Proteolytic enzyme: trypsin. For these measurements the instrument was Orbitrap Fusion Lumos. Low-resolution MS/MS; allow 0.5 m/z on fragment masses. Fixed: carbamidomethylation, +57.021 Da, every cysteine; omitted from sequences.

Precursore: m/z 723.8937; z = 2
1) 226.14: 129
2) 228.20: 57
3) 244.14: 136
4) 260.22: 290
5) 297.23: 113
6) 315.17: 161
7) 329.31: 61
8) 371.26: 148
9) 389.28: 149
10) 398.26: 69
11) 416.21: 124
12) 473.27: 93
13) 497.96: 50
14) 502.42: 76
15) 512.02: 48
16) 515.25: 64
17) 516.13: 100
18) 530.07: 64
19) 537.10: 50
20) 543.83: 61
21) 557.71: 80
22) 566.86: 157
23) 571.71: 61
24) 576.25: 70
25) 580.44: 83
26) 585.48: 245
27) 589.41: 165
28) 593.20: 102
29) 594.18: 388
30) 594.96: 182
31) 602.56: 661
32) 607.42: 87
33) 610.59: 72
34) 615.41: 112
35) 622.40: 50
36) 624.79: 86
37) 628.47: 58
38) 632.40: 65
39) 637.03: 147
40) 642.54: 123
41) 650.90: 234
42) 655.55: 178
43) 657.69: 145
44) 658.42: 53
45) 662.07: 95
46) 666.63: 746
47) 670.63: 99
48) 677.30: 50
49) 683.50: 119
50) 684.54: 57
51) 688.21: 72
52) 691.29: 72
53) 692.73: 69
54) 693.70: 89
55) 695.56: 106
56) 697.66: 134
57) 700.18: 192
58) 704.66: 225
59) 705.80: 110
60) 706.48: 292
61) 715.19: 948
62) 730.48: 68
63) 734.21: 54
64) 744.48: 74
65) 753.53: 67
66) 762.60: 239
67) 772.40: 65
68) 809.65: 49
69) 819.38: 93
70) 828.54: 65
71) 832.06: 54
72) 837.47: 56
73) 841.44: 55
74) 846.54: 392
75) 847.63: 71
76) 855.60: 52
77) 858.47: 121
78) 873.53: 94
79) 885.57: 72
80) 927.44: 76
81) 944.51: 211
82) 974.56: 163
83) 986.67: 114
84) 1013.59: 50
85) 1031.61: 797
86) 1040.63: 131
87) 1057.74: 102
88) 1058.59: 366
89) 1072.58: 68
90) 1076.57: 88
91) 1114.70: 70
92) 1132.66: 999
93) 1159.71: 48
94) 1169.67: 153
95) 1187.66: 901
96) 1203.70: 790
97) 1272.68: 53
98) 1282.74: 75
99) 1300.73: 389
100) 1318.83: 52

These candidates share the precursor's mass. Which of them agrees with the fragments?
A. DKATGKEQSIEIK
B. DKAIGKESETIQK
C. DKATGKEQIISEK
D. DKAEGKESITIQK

Result: A, DKATGKEQSIEIK. Looking at matched b and y ions, we get 25 for A, 12 for B, 18 for C and 11 for D.

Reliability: 99%
Fragment assignments:
* 1132.66 = y10
* 715.19 = precursor-18^2
* 1187.66 = b11
* 1031.61 = y9
* 1203.70 = y11
* 666.63 = y12^2
* 602.56 = y11^2
* 846.54 = y7
* 1300.73 = b12
* 1058.59 = b10
* 260.22 = y2
* 650.90 = b12^2
* 589.41 = y5
* 974.56 = y8
* 315.17 = b3
* 566.86 = y10^2
* 1169.67 = b11-18
* 389.28 = y3
* 371.26 = y3-18
* 244.14 = b2
* 1040.63 = b10-18
* 226.14 = b2-18
* 416.21 = b4
* 858.47 = b8
* 297.23 = b3-18
* 473.27 = b5
* 502.42 = y4
* 927.44 = b9-18
* 1282.74 = b12-18
* 847.63 = y7 iso1
* 1114.70 = y10-18
* 398.26 = b4-18
* 730.48 = b7
* 828.54 = y7-18
* 841.44 = b8-17
* 1272.68 = a12
* 1013.59 = y9-18
* 1159.71 = a11